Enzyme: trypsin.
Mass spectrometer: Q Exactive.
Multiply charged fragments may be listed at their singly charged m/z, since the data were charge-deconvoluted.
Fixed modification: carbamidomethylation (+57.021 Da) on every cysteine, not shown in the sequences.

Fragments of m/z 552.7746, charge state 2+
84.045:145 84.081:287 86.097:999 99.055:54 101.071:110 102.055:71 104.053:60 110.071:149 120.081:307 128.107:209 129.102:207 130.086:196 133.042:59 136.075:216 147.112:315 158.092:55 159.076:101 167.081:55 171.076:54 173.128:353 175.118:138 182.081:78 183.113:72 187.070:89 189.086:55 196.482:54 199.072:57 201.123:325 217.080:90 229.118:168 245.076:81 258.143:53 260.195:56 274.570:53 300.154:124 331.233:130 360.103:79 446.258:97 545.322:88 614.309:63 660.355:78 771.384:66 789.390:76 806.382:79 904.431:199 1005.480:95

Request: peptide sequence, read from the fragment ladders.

At charge 2+, a precursor m/z of 552.7746 gives a neutral mass of 1103.535 Da.

Reading the y ions from the C-terminus, with water plus a proton (19.018) as the start:
y1 147.112: +128.094 = K
y2 260.195: +113.083 = L/I
y3 331.233: +71.038 = A
y4 446.258: +115.025 = D
y5 545.322: +99.064 = V
y6 660.355: +115.033 = D
y7 789.390: +129.035 = E
y8 904.431: +115.041 = D
y9 1005.480: +101.049 = T
The gap from the last y ion to the whole peptide (MH+) is 99.06, which corresponds to V

With a calculated mass of 1103.535 Da, VTDEDVDALK is the matched peptide. The ladders do not distinguish L from I.

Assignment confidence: 0.99
Interpreted peaks: 147.112 = y1 | 260.195 = y2 | 331.233 = y3 | 446.258 = y4 | 545.322 = y5 | 660.355 = y6 | 789.390 = y7 | 904.431 = y8 | 1005.480 = y9 | 201.123 = b2 | 129.102 = y1-H2O | 130.086 = y1-NH3 | 771.384 = y7-H2O | 183.113 = b2-H2O | 173.128 = a2 | 159.076 = DA-CO internal | 187.070 = DA internal | 189.086 = TD-CO internal | 199.072 = TD-H2O internal | 217.080 = TD internal | 245.076 = DE internal | 300.154 = DAL internal | 360.103 = DED internal | 84.045 = immonium E-H2O | 84.081 = immonium K-NH3 | 86.097 = immonium L/I | 102.055 = immonium E